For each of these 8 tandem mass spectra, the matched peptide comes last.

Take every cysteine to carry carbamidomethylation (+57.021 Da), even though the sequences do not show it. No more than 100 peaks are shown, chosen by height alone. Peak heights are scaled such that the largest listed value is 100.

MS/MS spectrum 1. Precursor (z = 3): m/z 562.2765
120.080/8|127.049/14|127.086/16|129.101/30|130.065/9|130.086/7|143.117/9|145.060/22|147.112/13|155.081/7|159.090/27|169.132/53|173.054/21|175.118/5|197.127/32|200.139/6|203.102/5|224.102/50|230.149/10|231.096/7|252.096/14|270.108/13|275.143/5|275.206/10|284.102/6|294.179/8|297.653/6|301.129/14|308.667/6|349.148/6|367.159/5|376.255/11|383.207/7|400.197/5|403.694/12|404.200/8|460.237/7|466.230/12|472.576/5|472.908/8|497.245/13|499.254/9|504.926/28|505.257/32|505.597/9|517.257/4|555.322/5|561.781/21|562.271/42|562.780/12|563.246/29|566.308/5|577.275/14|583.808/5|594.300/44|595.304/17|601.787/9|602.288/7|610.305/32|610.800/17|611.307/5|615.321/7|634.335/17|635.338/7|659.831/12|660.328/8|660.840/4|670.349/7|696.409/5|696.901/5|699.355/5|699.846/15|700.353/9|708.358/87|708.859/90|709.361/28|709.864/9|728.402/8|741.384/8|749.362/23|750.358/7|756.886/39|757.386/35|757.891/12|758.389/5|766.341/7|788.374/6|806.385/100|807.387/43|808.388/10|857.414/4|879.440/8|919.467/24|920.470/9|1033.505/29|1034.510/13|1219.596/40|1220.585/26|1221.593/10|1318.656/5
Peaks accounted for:
  147.112 y1 +K
  275.206 y2 +K
  376.255 y3 +T
  634.335 y5 +EE
  749.362 y6 +D
  806.385 y7 +G
  403.694 y7^2+
  919.467 y8 +I
  460.237 y8^2+
  1033.505 y9 +N
  517.257 y9^2+
  1219.596 y10 +W
  610.305 y10^2+
  1318.656 y11 +V
  659.831 y11^2+
  708.358 y12^2+ +P
  472.576 y12^3+
  756.886 y13^2+ +P
  504.926 y13^3+
  173.054 b2 +DG
  270.108 b3 +P
  367.159 b4 +P
  466.230 b5 +V
  766.341 b7 +WN
  879.440 b8 +I
  129.101 y1-18
  130.086 y1-17
  308.667 y5-18^2+
  788.374 y7-18
  601.787 y10-17^2+
  699.355 y12-18^2+
  699.846 y12-17^2+
  252.096 b3-18
  349.148 b4-18
  145.060 a2
  562.271 parent^3+
  127.086 int(GP-28)
  155.081 int(GP)
  169.132 int(PV-28)
  197.127 int(PV)
  203.102 int(ET-28)
  230.149 int(TK)
  231.096 int(ET)
  294.179 int(PPV)
  301.129 int(WN)
  383.207 int(PVW)
  400.197 int(VWN)
  497.245 int(PVWN)
  594.300 int(PPVWN)
  159.090 imm W
  404.200 y7^2+ iso1
  472.908 y12^3+ iso1
  505.257 y13^3+ iso1
  595.304 int(PPVWN) iso1
  602.288 y10-17^2+ iso1
  635.338 y5 iso1
  660.328 y11^2+ iso1
  700.353 y12-17^2+ iso1
  708.859 y12^2+ iso1
  709.361 y12^2+ iso2
  709.864 y12^2+ iso3
  750.358 y6 iso1
  757.386 y13^2+ iso1
  757.891 y13^2+ iso2
  758.389 y13^2+ iso3
  807.387 y7 iso1
  808.388 y7 iso2
  920.470 y8 iso1
  1034.510 y9 iso1
Likeliest peptide: DGPPVWNIGDEETKK 99%
Modified residues: none
Molecular formula: C74H113N19O26
Calculated mass: 1683.8104 Da
Share of listed intensity explained: 80%
Cleavages seen: 12 of 14
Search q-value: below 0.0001
Organism: Caenorhabditis elegans
Observed mass: 1683.808 Da

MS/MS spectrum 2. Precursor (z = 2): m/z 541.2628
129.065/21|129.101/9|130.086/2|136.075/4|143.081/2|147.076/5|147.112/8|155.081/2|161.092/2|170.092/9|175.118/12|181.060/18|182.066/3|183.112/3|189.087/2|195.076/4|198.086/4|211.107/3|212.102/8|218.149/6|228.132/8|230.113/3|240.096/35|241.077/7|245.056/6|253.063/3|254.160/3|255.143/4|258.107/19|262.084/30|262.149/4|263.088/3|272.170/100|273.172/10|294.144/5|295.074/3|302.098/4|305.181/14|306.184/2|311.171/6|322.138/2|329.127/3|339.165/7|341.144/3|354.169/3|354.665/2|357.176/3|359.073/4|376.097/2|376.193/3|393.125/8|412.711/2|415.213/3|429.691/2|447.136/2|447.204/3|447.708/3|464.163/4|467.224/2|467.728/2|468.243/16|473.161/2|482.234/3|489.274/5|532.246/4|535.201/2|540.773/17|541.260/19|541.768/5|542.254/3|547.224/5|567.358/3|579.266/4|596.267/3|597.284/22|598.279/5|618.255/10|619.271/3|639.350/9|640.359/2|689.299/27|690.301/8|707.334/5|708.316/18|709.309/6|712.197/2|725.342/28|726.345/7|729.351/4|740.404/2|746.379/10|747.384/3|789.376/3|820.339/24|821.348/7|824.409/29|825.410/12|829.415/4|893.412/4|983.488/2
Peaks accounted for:
  147.112 y1 +K
  218.149 y2 +A
  305.181 y3 +S
  468.243 y4 +Y
  597.284 y5 +E
  725.342 y6 +Q
  824.409 y7 +V
  412.711 y7^2+
  258.107 b2 +EQ
  357.176 b3 +V
  129.101 y1-18
  130.086 y1-17
  707.334 y6-18
  708.316 y6-17
  354.169 y6-18^2+
  354.665 y6-17^2+
  467.728 y8-18^2+
  240.096 b2-18
  339.165 b3-18
  467.224 b4-18
  596.267 b5-18
  230.113 a2
  541.260 parent^2+
  322.138 int(YSA)
  136.075 imm Y
  306.184 y3 iso1
  726.345 y6 iso1
  825.410 y7 iso1
Likeliest peptide: EQVQEYSAK 99%
Modified residues: none
Molecular formula: C46H72N12O18
Calculated mass: 1080.5088 Da
Share of listed intensity explained: 35%
Cleavages seen: 7 of 8
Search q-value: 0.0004
Organism: Caenorhabditis elegans
Observed mass: 1080.511 Da

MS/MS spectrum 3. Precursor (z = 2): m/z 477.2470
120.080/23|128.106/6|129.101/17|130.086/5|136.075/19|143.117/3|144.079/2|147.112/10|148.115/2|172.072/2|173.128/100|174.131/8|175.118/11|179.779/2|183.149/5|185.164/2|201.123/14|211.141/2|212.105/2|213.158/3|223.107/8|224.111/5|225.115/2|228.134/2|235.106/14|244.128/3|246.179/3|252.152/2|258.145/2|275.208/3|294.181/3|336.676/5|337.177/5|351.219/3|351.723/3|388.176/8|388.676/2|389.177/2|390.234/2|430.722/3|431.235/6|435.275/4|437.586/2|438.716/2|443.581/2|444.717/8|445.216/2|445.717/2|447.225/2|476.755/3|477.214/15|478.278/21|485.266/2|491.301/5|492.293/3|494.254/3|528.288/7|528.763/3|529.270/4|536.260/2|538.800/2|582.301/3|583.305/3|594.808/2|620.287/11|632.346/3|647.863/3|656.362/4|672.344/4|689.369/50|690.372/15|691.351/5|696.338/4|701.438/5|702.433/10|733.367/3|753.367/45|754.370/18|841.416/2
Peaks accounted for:
  175.118 y1 +R
  435.275 y3 +FL
  582.301 y4 +M[Oxidation]
  696.338 y5 +N
  753.367 y6 +G
  201.123 b2 +SI
  258.145 b3 +G
  632.346 y5-64
  689.369 y6-64
  173.128 a2
  172.072 int(GN)
  120.080 imm F
  174.131 a2 iso1
  690.372 y6-64 iso1
  754.370 y6 iso1
Likeliest peptide: SIGNM[Oxidation]FLR 95%
Modified residues: oxidation on M5
Molecular formula: C41H68N12O12S
Calculated mass: 952.4800 Da
Share of listed intensity explained: 50%
Cleavages seen: 5 of 7
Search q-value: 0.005
Organism: Caenorhabditis elegans
Observed mass: 952.479 Da

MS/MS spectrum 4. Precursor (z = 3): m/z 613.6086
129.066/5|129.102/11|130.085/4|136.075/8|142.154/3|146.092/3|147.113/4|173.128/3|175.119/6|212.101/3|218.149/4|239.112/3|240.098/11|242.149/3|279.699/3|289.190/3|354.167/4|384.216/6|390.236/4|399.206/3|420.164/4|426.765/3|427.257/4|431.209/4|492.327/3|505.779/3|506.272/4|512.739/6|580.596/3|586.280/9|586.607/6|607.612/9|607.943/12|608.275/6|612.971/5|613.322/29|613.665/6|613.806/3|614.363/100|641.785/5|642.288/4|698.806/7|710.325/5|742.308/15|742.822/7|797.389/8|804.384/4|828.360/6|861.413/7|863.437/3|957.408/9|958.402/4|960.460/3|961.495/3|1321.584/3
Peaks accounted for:
  175.119 y1 +R
  354.167 y5^2+
  804.384 y6 +P
  861.413 y7 +G
  431.209 y7^2+
  512.739 y8^2+ +Y
  641.785 y10^2+ +EE
  698.806 y11^2+ +N
  742.308 y12^2+ +S
  506.272 y4-64
  399.206 y7-64^2+
  710.325 y12-64^2+
  239.112 b2-18
  240.098 b2-17
  607.612 parent-18^3+
  607.943 parent-17^3+
  136.075 imm Y
  608.275 parent-17^3+ iso1
  642.288 y10^2+ iso1
Likeliest peptide: QQVSNEEYGPHTFM[Oxidation]R 99%
Modified residues: oxidation on M14
Molecular formula: C78H115N23O27S
Calculated mass: 1837.8053 Da
Share of listed intensity explained: 30%
Cleavages seen: 8 of 14
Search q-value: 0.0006
Organism: Caenorhabditis elegans
Observed mass: 1837.804 Da

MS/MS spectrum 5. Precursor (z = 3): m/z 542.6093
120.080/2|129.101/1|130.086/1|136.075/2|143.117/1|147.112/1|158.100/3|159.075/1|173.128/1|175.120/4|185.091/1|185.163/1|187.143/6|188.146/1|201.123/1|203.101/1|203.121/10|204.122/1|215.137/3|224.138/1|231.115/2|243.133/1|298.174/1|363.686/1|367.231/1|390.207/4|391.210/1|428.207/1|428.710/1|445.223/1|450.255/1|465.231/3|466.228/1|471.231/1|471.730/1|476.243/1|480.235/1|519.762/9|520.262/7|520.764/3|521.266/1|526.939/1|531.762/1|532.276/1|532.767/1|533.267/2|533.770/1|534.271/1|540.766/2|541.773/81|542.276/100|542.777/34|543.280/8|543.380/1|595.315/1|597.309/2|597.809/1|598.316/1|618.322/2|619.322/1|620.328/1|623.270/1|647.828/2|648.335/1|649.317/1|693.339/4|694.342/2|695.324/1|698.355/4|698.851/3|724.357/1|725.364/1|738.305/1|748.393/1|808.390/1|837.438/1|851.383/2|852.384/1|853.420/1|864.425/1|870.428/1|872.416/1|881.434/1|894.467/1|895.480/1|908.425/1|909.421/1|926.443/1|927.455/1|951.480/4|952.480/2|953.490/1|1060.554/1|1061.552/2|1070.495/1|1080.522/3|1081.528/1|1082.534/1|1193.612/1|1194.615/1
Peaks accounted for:
  147.112 y1 +K
  595.315 y4 +EYR
  724.357 y5 +E
  837.438 y6 +L
  894.467 y7 +G
  951.480 y8 +G
  476.243 y8^2+
  1080.522 y9 +E
  540.766 y9^2+
  1193.612 y10 +L
  597.309 y10^2+
  647.828 y11^2+ +T
  698.355 y12^2+ +T
  231.115 b2 +MV
  129.101 y1-18
  130.086 y1-17
  531.762 y9-18^2+
  203.121 a2
  445.223 int(TTLE)
  136.075 imm Y
  204.122 a2 iso1
  597.809 y10^2+ iso1
  598.316 y10^2+ iso2
  648.335 y11^2+ iso1
  698.851 y12^2+ iso1
  725.364 y5 iso1
  952.480 y8 iso1
  953.490 y8 iso2
  1081.528 y9 iso1
  1082.534 y9 iso2
  1194.615 y10 iso1
Likeliest peptide: MVTTLEGGLEEYRK 99%
Modified residues: none
Molecular formula: C70H116N18O24S
Calculated mass: 1624.8131 Da
Share of listed intensity explained: 15%
Cleavages seen: 10 of 13
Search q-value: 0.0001
Organism: Caenorhabditis elegans
Observed mass: 1624.806 Da

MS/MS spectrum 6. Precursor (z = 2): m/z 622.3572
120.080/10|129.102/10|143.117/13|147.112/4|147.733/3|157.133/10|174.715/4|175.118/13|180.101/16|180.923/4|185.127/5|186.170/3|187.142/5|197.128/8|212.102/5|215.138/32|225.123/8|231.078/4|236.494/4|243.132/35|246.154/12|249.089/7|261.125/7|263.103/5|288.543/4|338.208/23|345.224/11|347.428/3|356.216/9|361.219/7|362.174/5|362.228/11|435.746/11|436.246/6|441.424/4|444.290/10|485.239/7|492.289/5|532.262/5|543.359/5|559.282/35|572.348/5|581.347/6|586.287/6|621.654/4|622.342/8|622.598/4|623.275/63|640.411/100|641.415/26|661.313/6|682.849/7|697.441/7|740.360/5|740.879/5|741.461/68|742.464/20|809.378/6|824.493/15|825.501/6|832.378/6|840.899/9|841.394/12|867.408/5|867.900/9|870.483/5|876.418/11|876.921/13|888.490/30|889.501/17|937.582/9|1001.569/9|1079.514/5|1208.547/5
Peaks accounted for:
  175.118 y1 +R
  246.154 y2 +A
  345.224 y3 +V
  444.290 y4 +V
  543.359 y5 +V
  640.411 y6 +P
  741.461 y7 +T
  888.490 y8 +M[Oxidation]
  1001.569 y9 +L
  243.132 b2 +EL
  356.216 b3 +L
  362.228 y7-18^2+
  824.493 y8-64
  870.483 y8-18
  435.746 y8-18^2+
  937.582 y9-64
  492.289 y9-18^2+
  225.123 b2-18
  338.208 b3-18
  485.239 b4-18
  586.287 b5-18
  215.138 a2
  197.128 int(PV)
  231.078 int(M[Oxidation]T-18)
  249.089 int(M[Oxidation]T)
  261.125 int(LM[Oxidation])
  362.174 int(LM[Oxidation]T)
  436.246 y8-18^2+ iso1
  641.415 y6 iso1
  742.464 y7 iso1
  825.501 y8-64 iso1
Likeliest peptide: ELLM[Oxidation]TPVVVAR 99%
Modified residues: oxidation on M4
Molecular formula: C55H98N14O16S
Calculated mass: 1242.7006 Da
Share of listed intensity explained: 58%
Cleavages seen: 9 of 10
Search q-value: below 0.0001
Organism: Caenorhabditis elegans
Observed mass: 1242.700 Da

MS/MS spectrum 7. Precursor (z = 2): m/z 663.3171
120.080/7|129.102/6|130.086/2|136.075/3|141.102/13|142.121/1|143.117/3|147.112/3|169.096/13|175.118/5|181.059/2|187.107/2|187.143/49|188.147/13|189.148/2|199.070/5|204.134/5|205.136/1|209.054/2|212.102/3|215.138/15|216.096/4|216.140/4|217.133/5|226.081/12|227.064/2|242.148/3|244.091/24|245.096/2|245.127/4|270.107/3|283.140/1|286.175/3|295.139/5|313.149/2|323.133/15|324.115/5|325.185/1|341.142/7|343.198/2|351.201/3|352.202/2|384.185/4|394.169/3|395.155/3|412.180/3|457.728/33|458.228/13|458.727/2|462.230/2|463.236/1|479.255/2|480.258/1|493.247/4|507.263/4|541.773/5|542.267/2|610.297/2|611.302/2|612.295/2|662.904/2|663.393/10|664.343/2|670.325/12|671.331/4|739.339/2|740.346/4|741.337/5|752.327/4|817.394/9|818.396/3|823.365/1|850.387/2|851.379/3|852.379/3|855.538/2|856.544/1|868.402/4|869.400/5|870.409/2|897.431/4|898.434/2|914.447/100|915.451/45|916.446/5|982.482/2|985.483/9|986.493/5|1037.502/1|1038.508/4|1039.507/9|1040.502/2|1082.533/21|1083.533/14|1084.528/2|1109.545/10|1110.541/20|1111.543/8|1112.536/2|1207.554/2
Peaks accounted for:
  175.118 y1 +R
  507.263 y4 +NFA
  670.325 y5 +Y
  817.394 y6 +F
  914.447 y7 +P
  457.728 y7^2+
  985.483 y8 +A
  493.247 y8^2+
  1082.533 y9 +P
  541.773 y9^2+
  244.091 b2 +EN
  341.142 b3 +P
  412.180 b4 +A
  897.431 y7-17
  226.081 b2-18
  227.064 b2-17
  323.133 b3-18
  324.115 b3-17
  394.169 b4-18
  395.155 b4-17
  216.096 a2
  313.149 a3
  384.185 a4
  141.102 int(PA-28)
  169.096 int(PA)
  212.102 int(NP)
  217.133 int(PF-28)
  245.127 int(PF)
  283.140 int(NPA)
  120.080 imm F
  136.075 imm Y
  245.096 b2 iso1
  458.228 y7^2+ iso1
  458.727 y7^2+ iso2
  671.331 y5 iso1
  818.396 y6 iso1
  898.434 y7-17 iso1
  915.451 y7 iso1
  916.446 y7 iso2
  986.493 y8 iso1
  1083.533 y9 iso1
  1084.528 y9 iso2
Likeliest peptide: ENPAPFYNFAR 99%
Modified residues: none
Molecular formula: C62H84N16O17
Calculated mass: 1324.6200 Da
Share of listed intensity explained: 62%
Cleavages seen: 7 of 10
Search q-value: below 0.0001
Organism: Caenorhabditis elegans
Observed mass: 1324.620 Da

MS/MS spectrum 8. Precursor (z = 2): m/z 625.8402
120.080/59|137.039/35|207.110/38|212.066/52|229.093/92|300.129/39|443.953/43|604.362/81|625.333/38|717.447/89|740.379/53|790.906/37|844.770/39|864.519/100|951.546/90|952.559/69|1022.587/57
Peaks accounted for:
  604.362 y6
  717.447 y7 +L
  864.519 y8 +F
  951.546 y9 +S
  1022.587 y10 +A
  229.093 b2 +NN
  300.129 b3 +A
  212.066 b2-17
  120.080 imm F
Likeliest peptide: NNASFLSSILGK 90%
Modified residues: none
Molecular formula: C55H91N15O18
Calculated mass: 1249.6667 Da
Share of listed intensity explained: 65%
Cleavages seen: 5 of 11
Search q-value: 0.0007
Organism: Caenorhabditis elegans
Observed mass: 1249.666 Da

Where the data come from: Species of origin: Caenorhabditis elegans. The sample: material: embryos; treatment: heat stress (26 °C); extract: GFP-Trap immunoprecipitation. Digest: trypsin. Mass spectrometer Orbitrap Exploris 480, fragmentation HCD.